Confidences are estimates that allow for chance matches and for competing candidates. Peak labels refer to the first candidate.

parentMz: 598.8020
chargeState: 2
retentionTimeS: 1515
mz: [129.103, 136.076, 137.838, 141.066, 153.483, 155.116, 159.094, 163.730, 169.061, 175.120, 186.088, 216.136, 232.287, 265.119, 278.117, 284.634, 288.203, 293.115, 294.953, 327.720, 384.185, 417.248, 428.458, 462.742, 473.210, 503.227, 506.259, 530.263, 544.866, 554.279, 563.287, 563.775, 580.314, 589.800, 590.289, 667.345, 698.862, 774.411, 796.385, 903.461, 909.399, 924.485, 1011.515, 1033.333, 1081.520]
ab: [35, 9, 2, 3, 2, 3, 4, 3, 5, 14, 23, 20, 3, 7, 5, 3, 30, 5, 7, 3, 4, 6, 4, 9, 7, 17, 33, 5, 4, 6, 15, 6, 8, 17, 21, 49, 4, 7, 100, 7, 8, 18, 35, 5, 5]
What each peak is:
| m/z | ion |
|---|---|
| 175.12 | y1 +R |
| 288.20 | y2 +L |
| 417.25 | y3 +E |
| 580.31 | y4 +Y |
| 667.35 | y5 +S |
| 796.39 | y6 +E |
| 924.49 | y7 +K |
| 462.74 | y7(2+) |
| 1011.52 | y8 +S |
| 506.26 | y8(2+) |
| 563.29 | y9(2+) +N |
| 186.09 | b2 +AN |
| 530.26 | b5 +SKE |
| 909.40 | b8 +SYE |
| 554.28 | y9-H2O(2+) |
| 169.06 | b2-NH3 |
| 384.19 | b4-NH3 |
| 503.23 | b9-NH3(2+) |
| 589.80 | parent-H2O(2+) |
| 590.29 | parent-NH3(2+) |
| 216.14 | int. SK |
| 265.12 | int. YE-CO |
| 293.12 | int. YE |
| 136.08 | Imm-Y |
Proposed sequence: ANSKESYELR (very high)
Error: +5.1 ppm; Matched intensity: 79%; Backbone bonds with an ion: 9 of 9; Protein: Large ribosomal subunit protein eL22 (RPL22, P35268); Neutral mass: 1195.589 Da; Order taken from the database: none

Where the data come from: Sample source (organism): Homo sapiens. Fragmentation technique: HCD.